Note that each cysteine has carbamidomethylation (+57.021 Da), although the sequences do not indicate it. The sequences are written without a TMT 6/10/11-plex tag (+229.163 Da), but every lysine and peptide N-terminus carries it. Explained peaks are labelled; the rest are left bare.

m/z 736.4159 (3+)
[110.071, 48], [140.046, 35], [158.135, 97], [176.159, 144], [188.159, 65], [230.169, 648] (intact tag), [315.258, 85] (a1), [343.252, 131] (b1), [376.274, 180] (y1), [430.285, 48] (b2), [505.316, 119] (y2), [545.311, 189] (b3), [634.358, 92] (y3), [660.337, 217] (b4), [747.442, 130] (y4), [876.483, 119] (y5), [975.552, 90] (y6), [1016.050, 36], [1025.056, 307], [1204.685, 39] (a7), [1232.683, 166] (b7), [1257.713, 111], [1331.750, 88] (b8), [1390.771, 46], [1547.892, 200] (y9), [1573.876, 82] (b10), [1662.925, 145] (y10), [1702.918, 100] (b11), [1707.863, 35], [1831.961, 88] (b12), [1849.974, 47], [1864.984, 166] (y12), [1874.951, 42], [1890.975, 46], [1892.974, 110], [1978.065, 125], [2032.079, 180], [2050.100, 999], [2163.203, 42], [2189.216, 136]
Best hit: LSDDNTKVELEEK (confident, 99%)
PTMs: only the fixed ones; Formula: C87[13C]12H166N19[15N]3O33; Explained intensity: 54%; Bonds covered: 10 of 12; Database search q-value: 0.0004; From protein: ADF-H domain-containing protein (NEMVEDRAFT_v1g236760, A7RYS8); Position in protein: 40-52; Organism: Nematostella vectensis; Observed mass: 2206.226 Da; Order taken from the database: N5-K7

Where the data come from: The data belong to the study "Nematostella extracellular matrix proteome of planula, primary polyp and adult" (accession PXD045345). Sample: Nematostella vectensis. The sample: material: decellularized mesoglea (extracellular matrix). Cleavage enzyme: trypsin. Acquisition was done on Q Exactive.